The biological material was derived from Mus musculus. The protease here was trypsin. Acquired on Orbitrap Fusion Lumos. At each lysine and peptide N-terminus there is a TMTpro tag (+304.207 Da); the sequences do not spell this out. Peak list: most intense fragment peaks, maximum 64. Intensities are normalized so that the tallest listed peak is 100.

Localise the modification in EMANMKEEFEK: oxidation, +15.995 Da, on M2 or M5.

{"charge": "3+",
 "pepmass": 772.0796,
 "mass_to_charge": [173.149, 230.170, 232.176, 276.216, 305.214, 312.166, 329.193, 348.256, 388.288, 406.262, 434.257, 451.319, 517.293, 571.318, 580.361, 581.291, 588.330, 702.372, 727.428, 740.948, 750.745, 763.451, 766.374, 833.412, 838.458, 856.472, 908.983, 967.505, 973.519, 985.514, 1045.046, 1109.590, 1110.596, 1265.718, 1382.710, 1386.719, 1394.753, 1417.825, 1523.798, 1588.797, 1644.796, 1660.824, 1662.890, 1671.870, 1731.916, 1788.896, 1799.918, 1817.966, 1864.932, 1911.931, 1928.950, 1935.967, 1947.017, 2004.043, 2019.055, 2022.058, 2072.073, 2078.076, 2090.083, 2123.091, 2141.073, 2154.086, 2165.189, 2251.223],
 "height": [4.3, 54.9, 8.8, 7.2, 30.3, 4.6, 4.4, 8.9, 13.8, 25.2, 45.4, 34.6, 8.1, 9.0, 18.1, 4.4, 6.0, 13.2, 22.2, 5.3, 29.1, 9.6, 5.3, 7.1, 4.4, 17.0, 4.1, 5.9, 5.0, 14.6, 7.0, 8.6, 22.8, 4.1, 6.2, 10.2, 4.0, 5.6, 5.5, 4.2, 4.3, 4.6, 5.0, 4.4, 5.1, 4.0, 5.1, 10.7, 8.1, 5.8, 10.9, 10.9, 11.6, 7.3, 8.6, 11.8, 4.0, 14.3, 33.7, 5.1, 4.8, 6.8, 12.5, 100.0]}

Modification at M2 explains b2 at 581.291, b4 at 766.374 and y8 at 1662.890; modification at M5 does not. Answer: M2 (EM[+15.9949]ANMKEEFEK).

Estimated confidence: very strong
Marked peaks: 305.21 [tag ion], 406.26 [a1], 434.26 [b1], 451.32 [y1], 517.29 [b2-64], 580.36 [y2], 581.29 [b2], 588.33 [b3-64], 702.37 [b4-64], 727.43 [y3], 750.75 [precursor-64^3], 766.37 [b4], 833.41 [b5-64], 838.46 [y4-18], 856.47 [y4], 967.51 [y5-18], 985.51 [y5], 1265.72 [b6-64], 1394.75 [b7-64], 1417.83 [y6], 1523.80 [b8-64], 1662.89 [y8], 1799.92 [b10-64]